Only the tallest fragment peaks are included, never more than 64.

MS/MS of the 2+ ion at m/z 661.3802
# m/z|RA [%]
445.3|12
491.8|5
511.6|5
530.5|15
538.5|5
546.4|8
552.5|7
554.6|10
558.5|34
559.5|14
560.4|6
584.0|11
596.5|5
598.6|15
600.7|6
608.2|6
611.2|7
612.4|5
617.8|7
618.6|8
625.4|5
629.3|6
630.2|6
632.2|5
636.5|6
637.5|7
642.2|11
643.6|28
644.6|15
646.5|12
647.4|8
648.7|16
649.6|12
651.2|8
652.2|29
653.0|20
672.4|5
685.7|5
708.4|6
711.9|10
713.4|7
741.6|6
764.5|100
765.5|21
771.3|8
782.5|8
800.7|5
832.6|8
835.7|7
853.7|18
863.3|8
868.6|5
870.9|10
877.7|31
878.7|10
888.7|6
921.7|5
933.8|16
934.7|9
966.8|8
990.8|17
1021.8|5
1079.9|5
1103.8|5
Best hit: FALLLPYESLR, probable, 90%
Mods: none; Precursor mass error: +1.3 ppm; Bonds covered: 4 of 10; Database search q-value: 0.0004; Neutral mass: 1320.746 Da; Order not shown by the fragments: F1-A2, P6-R11
Labelled peaks:
445.3  b4
558.5  b5
559.5  b5 isotope
637.5  b6-H2O
764.5  y6
765.5  y6 isotope
800.7  b7-H2O
877.7  y7
878.7  y7 isotope
990.8  y8
1103.8  y9

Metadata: The sample material stems from Selaginella moellendorffii. Recorded for this sample: run type: fraction series; material: green tissue; extract: native protein extract, size exclusion chromatography; fraction: SEC fraction 06. Protease: trypsin. Source instrument: Orbitrap Fusion Lumos. Fragment masses are of low resolution, good to about 0.5 m/z.